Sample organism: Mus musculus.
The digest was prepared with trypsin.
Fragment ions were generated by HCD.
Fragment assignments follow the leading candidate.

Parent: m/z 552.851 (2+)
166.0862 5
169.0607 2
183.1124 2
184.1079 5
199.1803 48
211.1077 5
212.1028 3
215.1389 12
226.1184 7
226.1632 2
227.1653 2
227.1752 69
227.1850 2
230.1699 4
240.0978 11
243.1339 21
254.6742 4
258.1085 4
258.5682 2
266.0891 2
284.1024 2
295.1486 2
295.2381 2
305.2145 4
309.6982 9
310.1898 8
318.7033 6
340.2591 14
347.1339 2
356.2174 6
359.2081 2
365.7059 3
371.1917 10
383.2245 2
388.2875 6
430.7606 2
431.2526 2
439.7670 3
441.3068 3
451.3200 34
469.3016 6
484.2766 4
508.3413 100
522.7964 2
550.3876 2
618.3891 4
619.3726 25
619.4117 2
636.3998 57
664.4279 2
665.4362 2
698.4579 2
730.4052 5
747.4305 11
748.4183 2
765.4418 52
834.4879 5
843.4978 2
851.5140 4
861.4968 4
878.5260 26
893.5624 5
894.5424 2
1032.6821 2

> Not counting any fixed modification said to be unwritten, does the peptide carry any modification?
Yes. The peptide carries the following: a TMTpro tag on K7.

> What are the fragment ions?
a_2+ 199.18; int. LE-CO 215.14; b_2+ 227.18; int. LE 243.13; intact tag 305.21; b_3+ 356.22; int. EIQ 371.19; y_5-H2O++ 430.76; y_5-NH3++ 431.25; y_5++ 439.77; a_4+ 441.31; y_1+ 451.32; b_4+ 469.30; int. LEIQ 484.28; y_2+ 508.34; y_3-H2O+ 618.39; y_3-NH3+ 619.37; y_3+ 636.40; y_5-NH3+ 861.50; y_5+ 878.53

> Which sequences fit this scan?
LLEIQGK(+304.21)
Reliability: fairly confident, 95%

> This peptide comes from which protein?
General transcription factor 3C polypeptide 4 (Gtf3c4, Q8BMQ2), residues 664 to 670.

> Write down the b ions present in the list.
b2, b3 and b4.

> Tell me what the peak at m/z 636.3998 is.
The peak at m/z 636.3998 is y_3+: the last 3 residues (QGK), charge 1+.